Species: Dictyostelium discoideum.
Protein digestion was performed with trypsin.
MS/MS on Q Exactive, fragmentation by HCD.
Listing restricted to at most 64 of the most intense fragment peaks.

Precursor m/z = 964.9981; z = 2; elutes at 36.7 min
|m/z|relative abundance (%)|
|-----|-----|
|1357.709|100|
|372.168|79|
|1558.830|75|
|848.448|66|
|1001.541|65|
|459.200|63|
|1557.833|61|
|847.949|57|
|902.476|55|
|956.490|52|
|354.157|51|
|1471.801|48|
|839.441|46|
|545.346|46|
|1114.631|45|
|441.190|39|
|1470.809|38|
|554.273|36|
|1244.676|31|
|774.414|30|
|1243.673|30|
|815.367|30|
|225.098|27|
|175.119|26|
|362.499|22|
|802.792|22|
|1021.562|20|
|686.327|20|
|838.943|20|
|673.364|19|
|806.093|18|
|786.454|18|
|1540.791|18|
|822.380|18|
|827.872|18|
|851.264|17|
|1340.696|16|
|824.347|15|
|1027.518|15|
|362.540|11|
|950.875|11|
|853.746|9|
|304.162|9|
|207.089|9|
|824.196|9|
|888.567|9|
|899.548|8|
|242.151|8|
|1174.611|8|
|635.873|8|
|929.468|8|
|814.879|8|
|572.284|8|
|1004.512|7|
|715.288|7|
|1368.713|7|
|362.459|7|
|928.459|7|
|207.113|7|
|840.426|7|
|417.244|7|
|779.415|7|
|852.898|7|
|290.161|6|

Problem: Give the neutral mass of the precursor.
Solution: Mass (neutral) 1927.982 Da, computed as (m/z − 1.00728) × 2.

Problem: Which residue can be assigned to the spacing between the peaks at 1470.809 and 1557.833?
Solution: Between the peaks lies a gap of 87.024, matching serine (S), for which the residue mass is 87.032.

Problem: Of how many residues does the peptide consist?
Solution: Number of residues: 16.

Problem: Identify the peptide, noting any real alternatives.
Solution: {"SFHSINELVQNDKIER": "high, 99%"}

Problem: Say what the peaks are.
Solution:
1357.709: y11+
372.168: b3+
1558.830: y13+ isotope
848.448: y14++ isotope
1001.541: y8+
459.200: b4+
1557.833: y13+
847.949: y14++
902.476: y7+
956.490: prec-NH3++
354.157: b3-H2O+
1471.801: y12+ isotope
839.441: y14-NH3++
545.346: y4+
1114.631: y9+
441.190: b4-H2O+
1470.809: y12+
554.273: b5-H2O+
1244.676: y10+ isotope
774.414: y6+
1243.673: y10+
815.367: b7+
225.098: HS internal
175.119: y1+
686.327: b6+
838.943: y14-H2O++
1540.791: y13-NH3+
1340.696: y11-NH3+
1027.518: b9+
304.162: y2+
207.089: HS-H2O internal
929.468: b8+ isotope
572.284: b5+
928.459: b8+
207.113: a2+
417.244: y3+
779.415: y13++

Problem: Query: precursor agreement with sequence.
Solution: Calc. m/z 964.9949, error +3.3 ppm.